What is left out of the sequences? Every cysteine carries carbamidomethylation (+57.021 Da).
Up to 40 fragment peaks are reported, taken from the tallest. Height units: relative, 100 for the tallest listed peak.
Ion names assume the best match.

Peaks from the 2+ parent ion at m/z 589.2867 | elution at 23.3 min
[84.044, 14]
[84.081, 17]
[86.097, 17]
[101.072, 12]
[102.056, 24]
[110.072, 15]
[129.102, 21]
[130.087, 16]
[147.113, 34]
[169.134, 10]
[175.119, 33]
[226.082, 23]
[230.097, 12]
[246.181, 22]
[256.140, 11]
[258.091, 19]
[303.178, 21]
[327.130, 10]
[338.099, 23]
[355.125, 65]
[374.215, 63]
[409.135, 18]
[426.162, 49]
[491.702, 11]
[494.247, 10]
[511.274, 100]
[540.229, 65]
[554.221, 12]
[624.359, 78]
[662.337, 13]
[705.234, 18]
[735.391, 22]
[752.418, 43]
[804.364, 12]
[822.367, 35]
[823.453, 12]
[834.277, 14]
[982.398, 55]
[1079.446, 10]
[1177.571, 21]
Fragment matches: 84.044 is a1 | 86.097 is imm L/I | 101.072 is imm Q | 102.056 is imm E | 110.072 is imm H | 175.119 is y1 | 226.082 is b2 | 303.178 is y2 | 327.130 is a3 | 338.099 is b3-NH3 | 355.125 is b3 | 374.215 is y3 | 409.135 is b4-NH3 | 426.162 is b4 | 494.247 is y4-NH3 | 511.274 is y4 | 554.221 is b5 | 624.359 is y5 | 735.391 is y6-NH3 | 752.418 is y6 | 804.364 is b7 | 823.453 is y7 | 1177.571 is p
Top candidate: [Gln->pyro-Glu]-QNEAQLHAQR
Posterior probability: 90%
Runners-up: nothing close
PTMs: cyclisation to pyroglutamate on the N-terminus; Elemental formula: C48H76N18O17; Theoretical neutral mass: 1176.5636 Da; Precursor error: -4.0 ppm; Explained intensity: 65%; Bond coverage: 8 of 9; Source protein: Chromosome partition protein Smc (smc, A0A0B7GWL8); Observed mass: 1176.559 Da
Further peaks fit a co-eluting peptide: VPCCTADEVK, charge 2, m/z 589.76; its peaks: 147.113 is y1 | 246.181 is y2 | 662.337 is y6 | 822.367 is y7 | 982.398 is y8 | 1079.446 is y9

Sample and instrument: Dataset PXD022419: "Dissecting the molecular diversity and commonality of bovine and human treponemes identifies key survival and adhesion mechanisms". Conditions of this sample: organism: Treponema phagedenis; material: cell pellet. Proteins were digested with trypsin. Acquired on Q Exactive.